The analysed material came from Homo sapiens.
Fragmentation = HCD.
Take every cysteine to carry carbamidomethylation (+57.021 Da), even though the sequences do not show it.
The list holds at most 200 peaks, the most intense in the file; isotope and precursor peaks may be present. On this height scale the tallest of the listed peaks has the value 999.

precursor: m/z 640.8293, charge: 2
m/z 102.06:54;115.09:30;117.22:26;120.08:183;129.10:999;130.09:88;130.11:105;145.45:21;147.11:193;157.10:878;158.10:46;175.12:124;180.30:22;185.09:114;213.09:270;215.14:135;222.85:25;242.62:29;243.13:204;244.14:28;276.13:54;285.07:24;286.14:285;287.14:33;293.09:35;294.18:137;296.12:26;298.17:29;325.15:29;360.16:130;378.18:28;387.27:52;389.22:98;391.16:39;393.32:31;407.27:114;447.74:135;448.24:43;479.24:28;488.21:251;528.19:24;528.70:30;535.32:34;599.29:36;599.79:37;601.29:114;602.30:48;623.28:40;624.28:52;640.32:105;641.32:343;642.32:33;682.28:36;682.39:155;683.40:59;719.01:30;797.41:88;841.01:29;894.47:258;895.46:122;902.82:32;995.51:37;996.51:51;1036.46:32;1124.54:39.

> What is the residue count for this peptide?
Its length is 10 residues.

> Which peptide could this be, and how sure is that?
(+43.01)-LETPDFQLFK (confidence 0.99)

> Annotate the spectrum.
147.11 [y1] | 294.18 [y2] | 407.27 [y3] | 535.32 [y4] | 682.39 [y5] | 797.41 [y6] | 894.47 [y7] | 447.74 [y7++] | 995.51 [y8] | 1124.54 [y9] | 157.10 [b1] | 286.14 [b2] | 130.09 [y1-NH3] | 129.10 [a1] | 185.09 [int. PD-CO] | 213.09 [int. PD] | 276.13 [int. FQ] | 360.16 [int. PDF] | 389.22 [int. FQL] | 391.16 [int. DFQ] | 488.21 [int. PDFQ] | 601.29 [int. PDFQL] | 102.06 [imm E] | 120.08 [imm F] | 130.11 [a1 M+1] | 158.10 [b1 M+1] | 448.24 [y7++ M+1] | 683.40 [y5 M+1]